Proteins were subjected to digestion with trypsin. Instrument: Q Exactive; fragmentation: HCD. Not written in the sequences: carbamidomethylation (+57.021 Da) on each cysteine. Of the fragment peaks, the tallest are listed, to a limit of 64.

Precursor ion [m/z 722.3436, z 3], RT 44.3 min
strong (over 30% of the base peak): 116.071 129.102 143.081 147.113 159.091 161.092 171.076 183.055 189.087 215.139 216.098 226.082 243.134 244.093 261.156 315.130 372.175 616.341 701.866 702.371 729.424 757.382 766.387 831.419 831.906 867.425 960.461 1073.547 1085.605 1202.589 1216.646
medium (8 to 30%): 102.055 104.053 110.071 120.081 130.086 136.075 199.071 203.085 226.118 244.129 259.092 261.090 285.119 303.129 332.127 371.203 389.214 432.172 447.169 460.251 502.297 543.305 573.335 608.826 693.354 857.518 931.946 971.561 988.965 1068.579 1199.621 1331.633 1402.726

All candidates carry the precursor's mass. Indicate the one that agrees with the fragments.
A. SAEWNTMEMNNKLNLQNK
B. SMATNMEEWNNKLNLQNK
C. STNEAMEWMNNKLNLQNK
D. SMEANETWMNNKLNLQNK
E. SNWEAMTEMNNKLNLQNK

Best fit: C
The number of matched b and y ions is 12 for A, 10 for B, 22 for C, 14 for D and 12 for E.

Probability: 99%
Peak labels: imm(E) 102.055; imm(M) 104.053; y1-H2O 129.102; y1-NH3 130.086; y1 147.113; imm(W) 159.091; a2 161.092; b2-H2O 171.076; b2 189.087; internal AM 203.085; internal TN 216.098; internal NE-H2O 226.082; internal NE 244.093; y2-NH3 244.129; internal ME 261.090; y2 261.156; b3-H2O 285.119; b3 303.129; internal NEA 315.130; internal EAM 332.127; y3-H2O 371.203; y3 389.214; b4 432.172; internal MEW 447.169; y4 502.297; y9++ 543.305; y10++ 608.826; y5 616.341; y11-NH3++ 693.354; y11++ 701.866; y11++ isotope 702.371; y6 729.424; y12-H2O++ 757.382; y12++ 766.387; y13++ 831.906; y7 857.518; y14++ 867.425; y15++ 931.946; y8 971.561; y16++ 988.965; y9-NH3 1068.579; y9 1085.605; y10-NH3 1199.621; y10 1216.646; y11 1402.726